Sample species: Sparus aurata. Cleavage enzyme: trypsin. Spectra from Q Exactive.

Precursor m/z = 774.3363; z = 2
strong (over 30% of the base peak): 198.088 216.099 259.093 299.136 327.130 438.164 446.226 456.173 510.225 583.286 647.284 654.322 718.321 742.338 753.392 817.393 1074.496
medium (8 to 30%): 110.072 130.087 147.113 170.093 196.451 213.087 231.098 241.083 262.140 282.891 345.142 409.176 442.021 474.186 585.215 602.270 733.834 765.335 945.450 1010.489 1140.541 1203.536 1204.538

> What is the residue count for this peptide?
14 amino acid residues.

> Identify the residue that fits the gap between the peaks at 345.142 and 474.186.
The observed gap, 129.044, agrees with the residue mass of glutamate (E), 129.043.

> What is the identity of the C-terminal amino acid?
That is lysine (K).

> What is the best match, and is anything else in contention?
GGTEEEQVAHTM[+15.9949]DK
Probability: 99%

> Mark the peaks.
imm(H) (110.072), y1-17 (130.087), y1 (147.113), b3-18 (198.088), internal TE-18 (213.087), b3 (216.099), internal TE (231.098), internal EE-18 (241.083), internal EE (259.093), y2 (262.140), b4-18 (327.130), b4 (345.142), y3 (409.176), y4-64 (446.226), b5-18 (456.173), b5 (474.186), y4 (510.225), y5-64 (583.286), b6-18 (585.215), y10(2+) (602.270), y5 (647.284), y6-64 (654.322), y6 (718.321), prec-64(2+) (742.338), y7-64 (753.392), prec-18(2+) (765.335), y7 (817.393), y8 (945.450), y9-64 (1010.489), y9 (1074.496), y10 (1203.536), y10 isotope (1204.538)

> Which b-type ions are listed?
b3, b4 and b5.